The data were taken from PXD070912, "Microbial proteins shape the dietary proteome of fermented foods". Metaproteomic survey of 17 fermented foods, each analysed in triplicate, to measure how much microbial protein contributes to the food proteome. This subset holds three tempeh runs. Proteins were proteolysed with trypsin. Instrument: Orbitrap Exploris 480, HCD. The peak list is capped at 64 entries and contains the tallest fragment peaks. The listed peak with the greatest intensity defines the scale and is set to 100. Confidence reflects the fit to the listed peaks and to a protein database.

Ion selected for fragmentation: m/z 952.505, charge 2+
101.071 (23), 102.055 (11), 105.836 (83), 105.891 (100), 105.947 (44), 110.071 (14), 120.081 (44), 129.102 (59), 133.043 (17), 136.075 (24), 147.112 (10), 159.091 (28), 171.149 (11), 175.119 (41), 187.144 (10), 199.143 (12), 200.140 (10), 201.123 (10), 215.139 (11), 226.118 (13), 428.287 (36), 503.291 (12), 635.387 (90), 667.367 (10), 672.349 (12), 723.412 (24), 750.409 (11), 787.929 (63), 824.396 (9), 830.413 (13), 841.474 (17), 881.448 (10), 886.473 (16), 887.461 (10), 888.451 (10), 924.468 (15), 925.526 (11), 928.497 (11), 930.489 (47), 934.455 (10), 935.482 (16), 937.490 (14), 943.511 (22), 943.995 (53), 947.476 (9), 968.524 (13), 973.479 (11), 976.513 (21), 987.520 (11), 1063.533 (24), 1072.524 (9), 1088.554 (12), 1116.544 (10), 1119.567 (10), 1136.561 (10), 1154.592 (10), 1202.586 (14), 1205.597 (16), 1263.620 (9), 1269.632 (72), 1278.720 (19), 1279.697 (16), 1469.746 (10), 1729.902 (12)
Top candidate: TIDELLRSPEDSIIFR
Conf.: 0.99
Modified residues: none; Calculated monoisotopic mass: 1903.0051 Da; Matched intensity: 39%; Cleavages seen: 9 of 15; Order not shown by the fragments: T1-I2, L5-R7, P9-E10, S12-I13, I14-F15
Fragment ions:
175.119 y1
635.387 y5
750.409 y6
976.513 y8
1063.533 y9
723.412 y12²⁺
787.929 y13²⁺
215.139 b2
841.474 b7
928.497 b8
1154.592 b10
1269.632 b11
1469.746 b13
1729.902 b15
667.367 b6-H2O
187.144 a2
943.511 precursor-H2O²⁺
943.995 precursor-NH3²⁺
102.055 Imm-E
120.081 Imm-F